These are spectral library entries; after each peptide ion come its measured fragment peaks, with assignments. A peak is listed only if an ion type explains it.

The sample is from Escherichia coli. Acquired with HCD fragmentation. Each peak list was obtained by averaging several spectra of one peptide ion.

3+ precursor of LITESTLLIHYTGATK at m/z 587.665
102.055   9.3 <imm E>
110.071   36.2 <imm H>
129.102   30.4 <y1-H2O>
130.087   19.4 <y1-NH3>
136.076   15.6 <imm Y>
147.113   33.9 <y1>
199.181   100.0 <a2>
227.176   22.3 <b2>
248.161   10.6 <y2>
302.171   6.7 <y3-NH3>
364.235   7.4 <internal LIH>
376.222   7.7 <y4>
389.199   10.1 <y7++>
477.266   19.9 <y5>
640.331   28.9 <y6>
777.389   37.3 <y7>
890.474   20.9 <y8>
1003.559   15.2 <y9>
Estimated probability: 99%